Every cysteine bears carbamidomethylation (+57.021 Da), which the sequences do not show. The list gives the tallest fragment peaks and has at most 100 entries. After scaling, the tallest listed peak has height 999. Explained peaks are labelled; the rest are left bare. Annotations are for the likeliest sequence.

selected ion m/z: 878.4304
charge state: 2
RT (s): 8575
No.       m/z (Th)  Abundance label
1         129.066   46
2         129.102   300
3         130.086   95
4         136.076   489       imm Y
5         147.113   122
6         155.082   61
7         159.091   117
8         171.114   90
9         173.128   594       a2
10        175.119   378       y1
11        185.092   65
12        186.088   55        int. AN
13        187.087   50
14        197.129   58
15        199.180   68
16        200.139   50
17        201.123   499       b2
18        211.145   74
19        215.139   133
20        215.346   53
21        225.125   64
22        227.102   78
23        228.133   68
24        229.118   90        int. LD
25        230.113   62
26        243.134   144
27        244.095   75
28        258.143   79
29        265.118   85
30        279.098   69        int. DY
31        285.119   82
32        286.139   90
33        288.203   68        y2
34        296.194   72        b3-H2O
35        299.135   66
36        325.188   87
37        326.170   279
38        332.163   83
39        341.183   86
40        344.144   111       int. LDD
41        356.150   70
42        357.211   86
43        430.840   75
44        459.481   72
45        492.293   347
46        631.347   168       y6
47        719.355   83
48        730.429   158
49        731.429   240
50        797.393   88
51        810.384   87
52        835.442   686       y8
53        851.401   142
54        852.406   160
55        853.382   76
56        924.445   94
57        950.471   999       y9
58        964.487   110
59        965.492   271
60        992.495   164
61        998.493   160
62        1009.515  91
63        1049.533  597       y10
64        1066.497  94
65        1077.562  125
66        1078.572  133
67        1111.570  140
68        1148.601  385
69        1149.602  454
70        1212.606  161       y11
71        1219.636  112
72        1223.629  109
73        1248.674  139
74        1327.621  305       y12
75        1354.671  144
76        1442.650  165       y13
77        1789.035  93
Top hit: SLLDDYVDGFSANAIR 0.99
Modified residues: none; Monoisotopic mass: 1754.8475 Da; Intensity explained: 43%; Backbone bonds with an ion: 10 of 15; Observed mass: 1754.846 Da

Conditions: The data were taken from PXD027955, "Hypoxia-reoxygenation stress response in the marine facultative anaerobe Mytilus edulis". The sample originates from Mytilus edulis. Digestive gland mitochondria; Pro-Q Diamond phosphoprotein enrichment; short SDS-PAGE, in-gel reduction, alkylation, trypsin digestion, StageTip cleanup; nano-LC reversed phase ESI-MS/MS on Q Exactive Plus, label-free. Recorded for this sample: material: digestive gland mitochondria; extract: phosphoprotein enrichment; treatment: normoxic control. The protease here was trypsin.